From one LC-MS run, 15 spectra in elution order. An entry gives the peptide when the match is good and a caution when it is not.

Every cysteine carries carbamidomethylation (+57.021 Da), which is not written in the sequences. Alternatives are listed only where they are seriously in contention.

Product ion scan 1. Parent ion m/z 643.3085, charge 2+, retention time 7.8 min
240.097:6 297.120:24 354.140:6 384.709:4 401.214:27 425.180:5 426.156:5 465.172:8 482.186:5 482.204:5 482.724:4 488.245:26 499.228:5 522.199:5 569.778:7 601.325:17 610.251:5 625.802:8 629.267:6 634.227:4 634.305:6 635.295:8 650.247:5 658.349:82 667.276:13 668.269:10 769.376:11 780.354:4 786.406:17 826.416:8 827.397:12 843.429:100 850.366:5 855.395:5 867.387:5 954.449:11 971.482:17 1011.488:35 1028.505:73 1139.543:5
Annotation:
y(3)	401.214
y(4)	488.245
y(5)	601.325
y(6)	658.349
y(7)	786.406
y(8)	843.429
y(9)	971.482
y(10)	1028.505
y(7)-17	769.376
y(9)-17	954.449
y(10)-17	1011.488
y(11)-17	1139.543
y(11)-18^2+	569.778
b(2)-18	240.097
b(3)-18	297.120
b(4)-18	425.180
b(4)-17	426.156
b(5)-18	482.204
b(6)-18	610.251
b(7)-18	667.276
b(7)-17	668.269
b(8)-18	780.354
b(9)-18	867.387
precursor-18^2+	634.305
ID: EQGQGQGLSPER
Reliability: 99%
Alternatives: n/a
Modifications: none; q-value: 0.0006; Protein match: Protamine-2 (Prm2, P07978); Measured neutral mass: 1284.602 Da; Stretches of unproven order: E1-Q2, P10-R12

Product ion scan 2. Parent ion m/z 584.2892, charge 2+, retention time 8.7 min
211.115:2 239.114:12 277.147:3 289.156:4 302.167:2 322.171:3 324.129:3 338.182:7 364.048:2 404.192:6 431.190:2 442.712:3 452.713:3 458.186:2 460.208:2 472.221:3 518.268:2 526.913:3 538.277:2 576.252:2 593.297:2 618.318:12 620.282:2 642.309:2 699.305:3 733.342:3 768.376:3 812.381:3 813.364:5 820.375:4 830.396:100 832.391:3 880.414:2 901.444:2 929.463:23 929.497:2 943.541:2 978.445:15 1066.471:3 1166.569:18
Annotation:
y(3)	404.192
y(5)	618.318
y(6)	733.342
y(7)	830.396
y(8)	929.463
b(2)	239.114
b(3)	338.182
y(7)-18	812.381
y(7)-17	813.364
a(2)	211.115
ID: THVPDTIN(+0.98)NR
Reliability: 85%
Alternatives: THVPDTINN(+0.98)R (prob. 10%)
Modifications: deamidation on N8; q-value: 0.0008; Protein match: EF-hand calcium-binding domain-containing protein 5 (Efcab5, A0JP43); Measured neutral mass: 1166.564 Da; Stretches of unproven order: T1-H2, T6-I7, N8-R10

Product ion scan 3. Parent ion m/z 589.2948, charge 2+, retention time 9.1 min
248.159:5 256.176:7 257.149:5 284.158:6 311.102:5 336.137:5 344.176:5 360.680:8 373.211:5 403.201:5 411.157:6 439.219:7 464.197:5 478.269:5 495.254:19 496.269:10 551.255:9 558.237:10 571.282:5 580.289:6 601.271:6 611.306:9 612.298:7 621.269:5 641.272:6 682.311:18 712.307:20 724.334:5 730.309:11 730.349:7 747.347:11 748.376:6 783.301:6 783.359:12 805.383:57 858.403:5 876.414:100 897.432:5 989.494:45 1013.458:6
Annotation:
y(2)	248.159
y(4)	496.269
y(5)	611.306
y(6)	748.376
y(7)	805.383
y(7)^2+	403.201
y(8)	876.414
y(9)	989.494
y(9)^2+	495.254
b(4)	373.211
b(7)	682.311
b(8)	783.359
y(4)-18	478.269
y(6)-18	730.349
y(8)-18	858.403
b(3)-18	284.158
b(10)-18	1013.458
precursor-18^2+	580.289
int GHDT	411.157
ID: STLAGHDTFTK
Reliability: 75%
Alternatives: anything else (prob. 25%)
Measured neutral mass: 1176.575 Da

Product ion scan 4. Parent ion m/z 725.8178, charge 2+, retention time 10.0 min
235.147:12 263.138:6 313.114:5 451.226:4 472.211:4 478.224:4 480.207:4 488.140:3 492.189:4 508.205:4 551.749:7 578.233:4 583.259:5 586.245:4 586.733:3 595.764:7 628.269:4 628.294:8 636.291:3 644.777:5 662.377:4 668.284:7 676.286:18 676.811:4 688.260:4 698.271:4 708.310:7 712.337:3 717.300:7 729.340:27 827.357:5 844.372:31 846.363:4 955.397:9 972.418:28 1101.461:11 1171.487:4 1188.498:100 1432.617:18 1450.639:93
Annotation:
y(5)	628.294
y(6)	729.340
y(7)	844.372
y(8)	972.418
y(9)	1101.461
y(10)	1188.498
y(11)^2+	676.286
b(2)	263.138
y(7)-17	827.357
y(8)-17	955.397
y(10)-17	1171.487
y(10)-17^2+	586.245
a(2)	235.147
precursor-17^2+	717.300
ID: VYSEQDTGQMHR
Reliability: 99%
Alternatives: n/a
Modifications: none; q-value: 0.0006; Measured neutral mass: 1449.621 Da; Stretches of unproven order: G8-R12

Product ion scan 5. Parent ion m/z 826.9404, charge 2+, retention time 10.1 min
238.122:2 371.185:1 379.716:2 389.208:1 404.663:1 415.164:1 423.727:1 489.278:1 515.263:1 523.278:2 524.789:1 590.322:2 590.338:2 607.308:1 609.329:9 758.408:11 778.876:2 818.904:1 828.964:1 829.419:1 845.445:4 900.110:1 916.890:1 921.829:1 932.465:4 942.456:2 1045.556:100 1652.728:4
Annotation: none made
ID: unidentified
Measured neutral mass: 1651.866 Da

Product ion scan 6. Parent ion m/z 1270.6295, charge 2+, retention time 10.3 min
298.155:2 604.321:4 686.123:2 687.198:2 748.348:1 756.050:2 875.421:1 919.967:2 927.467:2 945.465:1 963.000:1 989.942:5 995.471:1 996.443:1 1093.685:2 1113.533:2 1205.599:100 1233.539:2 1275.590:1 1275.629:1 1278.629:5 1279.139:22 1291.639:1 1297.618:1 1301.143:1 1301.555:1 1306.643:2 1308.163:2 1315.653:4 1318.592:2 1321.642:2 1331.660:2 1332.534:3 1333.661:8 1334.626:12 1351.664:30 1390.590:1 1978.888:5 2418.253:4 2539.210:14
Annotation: none made
ID: not identified
Measured neutral mass: 2539.244 Da

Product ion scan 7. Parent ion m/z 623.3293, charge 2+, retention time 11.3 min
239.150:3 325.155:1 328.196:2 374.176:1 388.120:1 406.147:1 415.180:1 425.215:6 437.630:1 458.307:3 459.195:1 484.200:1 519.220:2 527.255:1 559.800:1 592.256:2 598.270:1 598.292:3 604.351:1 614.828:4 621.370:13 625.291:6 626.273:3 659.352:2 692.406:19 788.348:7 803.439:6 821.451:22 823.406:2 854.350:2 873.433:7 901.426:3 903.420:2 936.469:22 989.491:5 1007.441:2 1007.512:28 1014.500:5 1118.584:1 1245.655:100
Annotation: none made
ID: no reliable match
Measured neutral mass: 1244.644 Da

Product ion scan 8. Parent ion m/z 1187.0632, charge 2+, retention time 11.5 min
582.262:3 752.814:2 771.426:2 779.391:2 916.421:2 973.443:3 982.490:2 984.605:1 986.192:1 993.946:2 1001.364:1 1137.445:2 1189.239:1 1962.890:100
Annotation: none made
ID: unknown
Measured neutral mass: 2372.112 Da

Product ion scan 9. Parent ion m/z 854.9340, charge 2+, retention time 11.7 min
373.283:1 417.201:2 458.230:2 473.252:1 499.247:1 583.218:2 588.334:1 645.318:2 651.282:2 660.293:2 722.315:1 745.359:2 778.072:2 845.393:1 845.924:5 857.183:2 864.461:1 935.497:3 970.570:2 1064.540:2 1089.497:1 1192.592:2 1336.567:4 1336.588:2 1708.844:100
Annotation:
y(3)	373.283
y(8)	864.461
y(9)	935.497
y(10)	1064.540
y(11)	1192.592
b(6)	645.318
b(8)	845.393
b(13)	1336.588
b(5)-18	499.247
precursor-18^2+	845.924
precursor	1708.844
ID: KDSSVQEATSTSDILK
Reliability: 90%
Alternatives: n/a
Modifications: none; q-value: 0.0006; Protein match: Serine/arginine repetitive matrix protein 1 (Srrm1, Q52KI8); Measured neutral mass: 1707.853 Da; Stretches of unproven order: K1-V5, T9-D13, I14-K16

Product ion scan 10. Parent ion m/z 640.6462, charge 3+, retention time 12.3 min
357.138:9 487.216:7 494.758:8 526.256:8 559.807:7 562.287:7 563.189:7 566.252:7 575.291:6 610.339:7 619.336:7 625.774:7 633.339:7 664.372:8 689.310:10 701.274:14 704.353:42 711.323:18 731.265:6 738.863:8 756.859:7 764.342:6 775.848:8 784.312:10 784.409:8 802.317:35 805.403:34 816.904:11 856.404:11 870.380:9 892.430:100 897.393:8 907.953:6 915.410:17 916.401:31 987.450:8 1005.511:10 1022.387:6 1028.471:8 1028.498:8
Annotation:
y(5)	562.287
y(7)	704.353
y(8)	805.403
y(9)	892.430
y(10)	1005.511
y(11)^2+	559.807
y(12)^2+	610.339
y(16)^2+	816.904
b(7)	701.274
b(8)	802.317
b(9)	915.410
b(10)	1028.498
y(10)-17^2+	494.758
b(4)-18	357.138
b(8)-18	784.312
b(9)-18	897.393
ID: DATSS(-18.01)QETLLSTAADKDGK
Reliability: 25%
Alternatives: DATSSQE(-18.01)TLLSTAADKDGK (prob. 25%); DATS(-18.01)SQETLLSTAADKDGK (prob. 20%); DATSSQET(-18.01)LLSTAADKDGK (prob. 10%); anything else (prob. 20%)
Protein match: Cylicin-2 (Cylc2, A0A571BEE2); Measured neutral mass: 1918.917 Da

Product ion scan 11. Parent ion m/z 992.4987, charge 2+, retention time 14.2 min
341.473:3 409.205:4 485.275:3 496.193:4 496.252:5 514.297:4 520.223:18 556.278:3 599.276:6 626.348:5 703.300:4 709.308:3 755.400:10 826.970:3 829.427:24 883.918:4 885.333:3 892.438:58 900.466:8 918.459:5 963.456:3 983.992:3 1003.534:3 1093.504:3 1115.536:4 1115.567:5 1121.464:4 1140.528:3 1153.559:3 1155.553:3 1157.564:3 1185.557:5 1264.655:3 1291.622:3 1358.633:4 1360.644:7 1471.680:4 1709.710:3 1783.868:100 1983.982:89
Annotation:
y(4)	520.223
y(7)	829.427
y(8)	900.466
y(10)	1115.567
y(12)	1358.633
y(16)	1783.868
y(16)^2+	892.438
b(6)	626.348
b(7)	755.400
b(11)	1155.553
y(16)-17^2+	883.918
precursor-17^2+	983.992
precursor	1983.982
ID: SLPSQLQ(+0.98)NNTAPVIDEEK
Reliability: 70%
Alternatives: SLPSQLQN(+0.98)NTAPVIDEEK (prob. 15%)
Protein match: Cylicin-2 (Cylc2, A0A571BEE2); Measured neutral mass: 1982.983 Da

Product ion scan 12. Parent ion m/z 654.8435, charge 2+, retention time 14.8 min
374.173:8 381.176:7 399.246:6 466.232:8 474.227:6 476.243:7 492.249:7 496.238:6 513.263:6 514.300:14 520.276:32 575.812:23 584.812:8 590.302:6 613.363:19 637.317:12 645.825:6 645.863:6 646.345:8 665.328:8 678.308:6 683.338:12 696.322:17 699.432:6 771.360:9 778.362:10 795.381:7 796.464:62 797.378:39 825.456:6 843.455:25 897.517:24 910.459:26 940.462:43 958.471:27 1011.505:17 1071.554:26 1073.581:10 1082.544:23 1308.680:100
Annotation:
y(4)	514.300
y(5)	613.363
y(7)	843.455
y(8)	958.471
y(9)	1071.554
y(10)^2+	584.812
b(5)	466.232
b(7)	696.322
b(8)	795.381
y(7)-18	825.456
y(8)-18	940.462
y(10)-18^2+	575.812
b(7)-18	678.308
precursor	1308.680
ID: GT(-18.01)PLDTEVPLER
Reliability: 75%
Alternatives: GTPLD(-18.01)TEVPLER (prob. 10%); anything else (prob. 15%)
Measured neutral mass: 1307.672 Da

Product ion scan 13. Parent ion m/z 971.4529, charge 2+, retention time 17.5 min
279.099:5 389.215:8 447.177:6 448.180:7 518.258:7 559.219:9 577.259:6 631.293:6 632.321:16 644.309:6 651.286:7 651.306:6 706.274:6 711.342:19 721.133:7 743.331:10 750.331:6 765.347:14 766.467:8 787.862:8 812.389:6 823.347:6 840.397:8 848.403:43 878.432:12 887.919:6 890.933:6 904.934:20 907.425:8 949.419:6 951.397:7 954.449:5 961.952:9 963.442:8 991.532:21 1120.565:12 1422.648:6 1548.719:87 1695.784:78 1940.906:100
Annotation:
y(15)^2+	907.425
b(3)	389.215
b(4)	518.258
b(11)-18^2+	631.293
ID: QFLECSRSIGTDNVCR
Reliability: 30%
Alternatives: anything else (prob. 70%)
Measured neutral mass: 1940.891 Da

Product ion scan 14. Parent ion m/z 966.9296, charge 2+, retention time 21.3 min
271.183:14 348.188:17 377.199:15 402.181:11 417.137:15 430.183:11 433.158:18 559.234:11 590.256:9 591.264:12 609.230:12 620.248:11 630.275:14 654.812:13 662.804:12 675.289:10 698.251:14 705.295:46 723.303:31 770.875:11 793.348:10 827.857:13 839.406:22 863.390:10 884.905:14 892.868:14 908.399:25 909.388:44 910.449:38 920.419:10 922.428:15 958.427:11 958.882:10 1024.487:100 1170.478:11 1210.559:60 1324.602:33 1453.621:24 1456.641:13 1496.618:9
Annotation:
y(3)	377.199
y(7)	839.406
y(8)	910.449
y(10)	1024.487
y(11)	1210.559
y(14)^2+	793.348
b(3)	348.188
b(6)	723.303
b(7)	909.388
y(15)-18^2+	827.857
b(5)-18	590.256
b(6)-18	705.295
precursor-17^2+	958.427
ID: LFSMEN(+0.98)WGGATFDVAMR
Reliability: 40%
Alternatives: LFSMENWGGATFDVAMR picked at isotope +1 (prob. 25%); anything else (prob. 35%)
Measured neutral mass: 1931.845 Da

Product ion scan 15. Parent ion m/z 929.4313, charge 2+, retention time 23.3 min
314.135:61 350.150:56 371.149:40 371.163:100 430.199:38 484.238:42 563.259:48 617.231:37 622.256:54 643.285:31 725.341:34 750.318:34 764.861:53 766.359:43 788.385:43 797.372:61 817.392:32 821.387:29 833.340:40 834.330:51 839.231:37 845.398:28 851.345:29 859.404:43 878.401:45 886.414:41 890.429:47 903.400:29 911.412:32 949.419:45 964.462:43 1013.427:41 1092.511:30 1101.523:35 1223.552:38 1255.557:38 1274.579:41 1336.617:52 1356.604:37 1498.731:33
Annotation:
y(9)	964.462
y(10)	1101.523
y(12)	1255.557
b(12)^2+	643.285
b(13)	1356.604
ID: TERDTPGHGSGW(+3.99)AETPR
Reliability: 35%
Alternatives: anything else (prob. 65%)
Measured neutral mass: 1856.848 Da

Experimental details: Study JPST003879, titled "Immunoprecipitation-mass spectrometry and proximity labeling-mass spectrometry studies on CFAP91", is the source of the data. Organism: Mus musculus. The study asks which proteins interact with or lie close to the radial spoke 3 protein CFAP91 in mouse testis and sperm. Testis lysates from wild-type mice and from Cfap91 knockout mice rescued with a CFAP91-BioID2-3xFLAG transgene were immunoprecipitated with anti-FLAG. Sperm from the same genotypes were biotin-labelled and streptavidin pull-downs were analysed by LC-MS/MS. Conditions of this sample: method: nanoLC-MS/MS, timsTOF Pro. Enzyme: trypsin.